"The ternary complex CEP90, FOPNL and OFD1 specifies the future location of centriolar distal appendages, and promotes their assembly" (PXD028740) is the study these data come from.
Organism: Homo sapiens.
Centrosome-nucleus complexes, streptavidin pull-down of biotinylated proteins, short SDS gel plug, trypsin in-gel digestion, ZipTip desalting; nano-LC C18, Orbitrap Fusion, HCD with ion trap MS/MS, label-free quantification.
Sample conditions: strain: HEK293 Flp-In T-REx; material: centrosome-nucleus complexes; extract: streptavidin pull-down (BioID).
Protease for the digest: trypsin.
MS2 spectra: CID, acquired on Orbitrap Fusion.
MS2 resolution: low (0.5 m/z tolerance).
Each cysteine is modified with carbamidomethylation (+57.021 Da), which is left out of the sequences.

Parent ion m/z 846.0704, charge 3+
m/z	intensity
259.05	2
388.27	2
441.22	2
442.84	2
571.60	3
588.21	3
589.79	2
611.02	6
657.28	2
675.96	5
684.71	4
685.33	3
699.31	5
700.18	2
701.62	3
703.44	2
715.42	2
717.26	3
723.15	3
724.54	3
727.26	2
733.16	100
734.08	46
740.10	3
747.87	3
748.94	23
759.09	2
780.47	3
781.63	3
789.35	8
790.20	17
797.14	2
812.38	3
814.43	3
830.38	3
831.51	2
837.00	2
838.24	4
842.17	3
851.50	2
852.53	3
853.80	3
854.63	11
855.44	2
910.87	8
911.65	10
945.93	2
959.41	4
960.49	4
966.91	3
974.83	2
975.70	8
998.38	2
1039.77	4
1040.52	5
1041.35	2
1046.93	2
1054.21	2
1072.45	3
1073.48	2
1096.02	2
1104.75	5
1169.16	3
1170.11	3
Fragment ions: {"780.47": "y8", "851.50": "y9 +A", "733.16": "y14++", "789.35": "y15++ +I", "1039.77": "y19++", "588.21": "b5", "717.26": "b6 +E", "830.38": "b7 +L", "959.41": "b8 +E", "1072.45": "b9 +I", "441.22": "b4-H2O", "812.38": "b7-H2O", "1073.48": "b9 13C"}
Best candidate: EAEEEELEIPPQYQAGGSGIHRP
Reliability: 99%
Modified residues: none
Molecular formula: C109H166N30O40
Monoisotopic mass: 2535.1878 Da
Protein match: RRP12-like protein (RRP12, Q5JTH9)
Residues: 1200-1222
Observed mass: 2535.189 Da
Termini: one end was not made by the enzyme
Order taken from the database: E1-E4, P10-Q14, G16-P23